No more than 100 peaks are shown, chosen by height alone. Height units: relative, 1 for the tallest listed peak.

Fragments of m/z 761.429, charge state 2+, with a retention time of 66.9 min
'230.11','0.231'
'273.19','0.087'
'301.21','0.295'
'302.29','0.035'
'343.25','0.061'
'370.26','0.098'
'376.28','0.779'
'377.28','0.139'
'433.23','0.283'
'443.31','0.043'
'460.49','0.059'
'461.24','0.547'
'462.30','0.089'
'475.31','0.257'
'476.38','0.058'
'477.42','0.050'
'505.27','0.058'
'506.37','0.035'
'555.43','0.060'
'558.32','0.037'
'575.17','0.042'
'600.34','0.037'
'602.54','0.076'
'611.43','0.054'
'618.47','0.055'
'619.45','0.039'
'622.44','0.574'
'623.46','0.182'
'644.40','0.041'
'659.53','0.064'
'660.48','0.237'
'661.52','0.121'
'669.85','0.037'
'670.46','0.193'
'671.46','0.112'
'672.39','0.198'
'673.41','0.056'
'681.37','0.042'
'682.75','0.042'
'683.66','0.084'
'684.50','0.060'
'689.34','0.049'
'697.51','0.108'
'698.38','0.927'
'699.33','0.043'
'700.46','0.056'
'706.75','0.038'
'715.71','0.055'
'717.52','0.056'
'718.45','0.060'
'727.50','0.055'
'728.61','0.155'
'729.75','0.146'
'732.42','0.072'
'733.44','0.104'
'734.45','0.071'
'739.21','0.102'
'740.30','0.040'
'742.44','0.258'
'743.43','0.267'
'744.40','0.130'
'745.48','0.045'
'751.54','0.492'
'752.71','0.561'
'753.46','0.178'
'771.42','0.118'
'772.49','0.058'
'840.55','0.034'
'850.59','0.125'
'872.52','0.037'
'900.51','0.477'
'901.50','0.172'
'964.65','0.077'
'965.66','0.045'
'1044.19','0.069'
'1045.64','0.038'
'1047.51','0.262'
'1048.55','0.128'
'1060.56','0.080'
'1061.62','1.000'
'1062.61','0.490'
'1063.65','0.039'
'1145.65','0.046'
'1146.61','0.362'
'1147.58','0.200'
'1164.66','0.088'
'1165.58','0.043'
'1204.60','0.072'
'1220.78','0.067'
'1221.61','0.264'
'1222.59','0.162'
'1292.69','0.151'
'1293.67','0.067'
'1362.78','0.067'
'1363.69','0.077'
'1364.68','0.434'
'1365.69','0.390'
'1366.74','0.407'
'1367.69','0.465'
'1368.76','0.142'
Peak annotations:
ion	m/z
a1	273.19
b1	301.21
y1	376.28
y1 isotope	377.28
a2	433.23
b2-H2O	443.31
b2	461.24
b2 isotope	462.30
y2	475.31
y2 isotope	476.38
b3	558.32
y8 2+	611.43
y3	622.44
y3 isotope	623.46
b4	672.39
b4 isotope	673.41
y4-H2O	733.44
a5	743.43
y4	751.54
precursor-H2O 2+	752.71
b5	771.42
b5 isotope	772.49
y5	850.59
b6	900.51
b6 isotope	901.50
y6	964.65
y6 isotope	965.66
b7	1047.51
b7 isotope	1048.55
y7	1061.62
y7 isotope	1062.61
b8	1146.61
b8 isotope	1147.58
y8-NH3	1204.60
y8	1221.61
y8 isotope	1222.59
ID: (tmt)-AC(cam)PNVEFVK(tmt), 0.99
PTMs: a TMT 6/10/11-plex tag on the N-terminus, carbamidomethylation on C2 and a TMT 6/10/11-plex tag on K9
Calculated monoisotopic mass: 1520.8427 Da
Intensity explained: 55%
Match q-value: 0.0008
Protein: Elongation factor Ts (tsf, Q31K58)
Position in protein: 104-112
Taxon: Synechococcus elongatus
Specificity: one end was not made by the enzyme
Order taken from the database: none

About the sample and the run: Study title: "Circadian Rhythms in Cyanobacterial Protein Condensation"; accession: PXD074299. This one is from Synechococcus elongatus PCC 7942 = FACHB-805. Conditions of this sample: strain: PCC 7942; time: dusk; extract: insoluble pellet fraction. Digested with trypsin. Instrument: Orbitrap Fusion Lumos (fragmentation by CID). Low-resolution MS/MS; allow 0.5 m/z on fragment masses.